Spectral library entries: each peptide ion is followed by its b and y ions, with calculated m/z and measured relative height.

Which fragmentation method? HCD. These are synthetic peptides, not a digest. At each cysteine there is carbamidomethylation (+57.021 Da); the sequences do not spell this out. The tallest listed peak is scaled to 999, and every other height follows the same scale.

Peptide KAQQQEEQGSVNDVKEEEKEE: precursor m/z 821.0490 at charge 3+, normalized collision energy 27
148.06/184 [y(1)] 200.14/210 [b(2)]
277.10/421 [y(2)] 328.20/368 [b(3)]
357.18/79 [b(6)^2+] 405.20/658 [y(3)]
421.70/210 [b(7)^2+] 456.26/210 [b(4)]
460.71/421 [y(7)^2+] 485.73/237 [b(8)^2+]
510.25/999 [y(8)^2+] 514.24/394 [b(9)^2+]
534.24/447 [y(4)] 557.76/342 [b(10)^2+]
567.76/158 [y(9)^2+] 584.32/316 [b(5)]
607.29/79 [b(11)^2+] 624.78/421 [y(10)^2+]
663.28/263 [y(5)] 674.32/237 [y(11)^2+]
713.36/473 [b(6)] 717.83/105 [y(12)^2+]
721.83/394 [b(13)^2+] 746.34/342 [y(13)^2+]
771.36/158 [b(14)^2+] 792.33/579 [y(6)]
810.37/263 [y(14)^2+] 842.40/605 [b(7)]
874.89/132 [y(15)^2+] 899.93/263 [b(16)^2+]
920.42/605 [y(7)] 939.42/105 [y(16)^2+]
964.45/394 [b(17)^2+] 970.46/316 [b(8)]
1003.45/158 [y(17)^2+] 1019.49/184 [y(8)]
1027.48/158 [b(9)] 1028.97/447 [b(18)^2+]
1067.47/105 [y(18)^2+] 1093.02/605 [b(19)^2+]
1114.51/316 [b(10)] 1131.50/79 [y(19)^2+]
1134.52/132 [y(9)] 1157.54/53 [b(20)^2+]
1167.02/184 [y(20)^2+] 1213.58/132 [b(11)]
1248.56/289 [y(10)] 1327.62/26 [b(12)]

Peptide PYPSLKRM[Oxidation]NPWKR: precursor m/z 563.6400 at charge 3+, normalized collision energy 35
175.12/431 [y(1)] 261.12/255 [b(2)]
303.21/20 [y(2)] 558.29/39 [b(5)]
566.31/20 [y(8)^2+] 586.35/59 [y(4)]
622.86/39 [y(9)^2+] 666.37/157 [y(10)^2+]
700.39/39 [y(5)] 714.90/999 [y(11)^2+]
796.43/118 [y(12)^2+]

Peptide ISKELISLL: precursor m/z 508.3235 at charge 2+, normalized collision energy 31
132.10/999 [y(1)] 201.12/579 [b(2)]
245.19/420 [y(2)] 458.26/200 [b(4)]
571.34/569 [b(5)] 684.43/360 [b(6)]
771.46/889 [b(7)] 884.55/190 [b(8)]
902.56/250 [y(8)]

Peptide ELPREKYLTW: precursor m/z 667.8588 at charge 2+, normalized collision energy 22
306.14/666 [y(2)] 546.80/333 [y(8)^2+]
565.81/999 [b(9)^2+] 1029.57/666 [b(8)]

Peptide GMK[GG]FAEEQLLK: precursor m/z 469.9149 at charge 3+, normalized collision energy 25
147.11/390 [y(1)] 187.14/80 [y(3)^2+]
189.07/130 [b(2)] 216.11/50 [b(3)^2+]
251.17/10 [y(4)^2+] 260.20/280 [y(2)]
289.64/20 [b(4)^2+] 315.69/20 [y(5)^2+]
325.16/70 [b(5)^2+] 373.28/230 [y(3)]
380.22/70 [y(6)^2+] 389.68/30 [b(6)^2+]
415.73/50 [y(7)^2+] 431.21/440 [b(3)]
489.27/100 [y(8)^2+] 501.34/300 [y(4)]
574.77/30 [b(9)^2+] 578.28/260 [b(4)]
610.34/699 [y(9)^2+] 630.38/859 [y(5)]
649.31/260 [b(5)] 675.86/40 [y(10)^2+]
759.42/999 [y(6)] 778.36/130 [b(6)]
830.46/450 [y(7)] 907.40/30 [b(7)]
977.53/120 [y(8)] 1035.46/50 [b(8)]
1148.54/30 [b(9)]

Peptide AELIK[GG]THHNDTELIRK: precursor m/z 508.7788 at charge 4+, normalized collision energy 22
147.11/20 [y(1)] 201.09/200 [b(2)]
265.19/20 [y(4)^2+] 314.17/50 [b(3)]
380.24/20 [y(6)^2+] 416.30/20 [y(3)]
427.26/10 [b(4)] 455.24/30 [y(11)^3+]
494.77/30 [y(8)^2+] 529.38/20 [y(4)]
535.95/130 [y(12)^3+] 563.30/20 [y(9)^2+]
573.65/300 [y(13)^3+] 611.34/999 [y(14)^3+]
629.33/10 [b(15)^3+] 637.32/20 [b(10)^2+]
654.36/90 [y(15)^3+] 682.36/20 [y(11)^2+]
752.36/40 [b(12)^2+] 803.43/30 [y(12)^2+]